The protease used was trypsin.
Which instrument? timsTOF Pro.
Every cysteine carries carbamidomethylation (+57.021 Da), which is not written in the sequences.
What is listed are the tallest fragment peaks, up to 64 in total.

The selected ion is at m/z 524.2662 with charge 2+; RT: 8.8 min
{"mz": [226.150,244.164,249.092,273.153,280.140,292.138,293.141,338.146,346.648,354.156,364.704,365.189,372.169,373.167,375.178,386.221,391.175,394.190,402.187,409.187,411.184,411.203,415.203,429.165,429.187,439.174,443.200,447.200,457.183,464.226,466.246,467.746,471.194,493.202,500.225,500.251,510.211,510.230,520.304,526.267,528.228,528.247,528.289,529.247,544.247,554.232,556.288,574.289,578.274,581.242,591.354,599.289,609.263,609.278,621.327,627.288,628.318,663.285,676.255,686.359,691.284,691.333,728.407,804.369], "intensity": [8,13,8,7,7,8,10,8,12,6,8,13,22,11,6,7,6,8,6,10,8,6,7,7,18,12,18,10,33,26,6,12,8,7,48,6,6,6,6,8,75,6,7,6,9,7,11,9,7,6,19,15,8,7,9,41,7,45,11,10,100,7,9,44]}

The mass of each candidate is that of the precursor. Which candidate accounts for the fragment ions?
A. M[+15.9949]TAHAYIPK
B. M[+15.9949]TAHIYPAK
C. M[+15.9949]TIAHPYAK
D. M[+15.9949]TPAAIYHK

Answer: A
The b and y ion matches total 10 for A, 5 for B, 2 for C and 1 for D.

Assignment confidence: very high
Assigned peaks: 244.164 (y2), 520.304 (y4), 591.354 (y5), 728.407 (y6), 364.704 (y6^2+), 249.092 (b2), 457.183 (b4), 528.228 (b5), 691.284 (b6), 804.369 (b7), 439.174 (b4-18), 464.226 (b5-64), 510.211 (b5-18), 627.288 (b6-64), 429.187 (a4), 500.225 (a5), 663.285 (a6), 280.140 (internal AHA), 443.200 (internal AHAY)